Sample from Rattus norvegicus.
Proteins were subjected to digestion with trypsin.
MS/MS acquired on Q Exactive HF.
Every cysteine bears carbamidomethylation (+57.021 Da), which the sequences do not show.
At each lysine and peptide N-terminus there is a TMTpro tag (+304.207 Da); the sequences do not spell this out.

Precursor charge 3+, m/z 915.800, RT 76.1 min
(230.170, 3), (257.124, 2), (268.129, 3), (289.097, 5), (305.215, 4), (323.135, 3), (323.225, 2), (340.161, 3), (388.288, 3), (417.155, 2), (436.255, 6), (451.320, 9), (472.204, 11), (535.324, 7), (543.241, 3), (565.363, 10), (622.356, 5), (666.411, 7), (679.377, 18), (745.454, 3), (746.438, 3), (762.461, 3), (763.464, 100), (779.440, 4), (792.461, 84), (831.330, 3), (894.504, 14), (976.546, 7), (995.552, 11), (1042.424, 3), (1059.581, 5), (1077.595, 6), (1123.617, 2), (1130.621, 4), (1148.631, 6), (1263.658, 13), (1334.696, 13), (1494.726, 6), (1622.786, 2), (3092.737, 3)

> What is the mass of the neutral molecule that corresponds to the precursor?
With 1.00728 as the proton mass, (m/z − 1.00728) × 3 = 2744.378 Da.

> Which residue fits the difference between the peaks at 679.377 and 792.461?
The match is leucine or isoleucine (L/I): gap 113.084, residue mass 113.084.

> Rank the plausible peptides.
MVSGLPSTADACQQTMPTNK (confident, 99%)

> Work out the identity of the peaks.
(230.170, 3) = unassigned, (257.124, 2) = int(QQ), (268.129, 3) = unassigned, (289.097, 5) = int(CQ), (305.215, 4) = cleaved tag, (323.135, 3) = unassigned, (323.225, 2) = unassigned, (340.161, 3) = unassigned, (388.288, 3) = unassigned, (417.155, 2) = int(CQQ), (436.255, 6) = b1, (451.320, 9) = y1, (472.204, 11) = int(PSTAD), (535.324, 7) = b2, (543.241, 3) = int(PSTADA), (565.363, 10) = y2, (622.356, 5) = b3, (666.411, 7) = y3, (679.377, 18) = b4, (745.454, 3) = y4-H2O, (746.438, 3) = y4-NH3, (762.461, 3) = unassigned, (763.464, 100) = y4, (779.440, 4) = unassigned, (792.461, 84) = b5, (831.330, 3) = unassigned, (894.504, 14) = y5, (976.546, 7) = b7, (995.552, 11) = y6, (1042.424, 3) = unassigned, (1059.581, 5) = b8-H2O, (1077.595, 6) = b8, (1123.617, 2) = y7, (1130.621, 4) = b9-H2O, (1148.631, 6) = b9, (1263.658, 13) = b10, (1334.696, 13) = b11, (1494.726, 6) = b12, (1622.786, 2) = b13, (3092.737, 3) = unassigned

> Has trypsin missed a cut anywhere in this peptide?
No, none.

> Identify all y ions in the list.
y1, y2, y3, y4, y5, y6 and y7.

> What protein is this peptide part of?
SPATS2-like protein (Spats2l, Q5U2T3), residues 407 to 426.

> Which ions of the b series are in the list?
b1, b2, b3, b4, b5, b7, b8, b9, b10, b11, b12 and b13.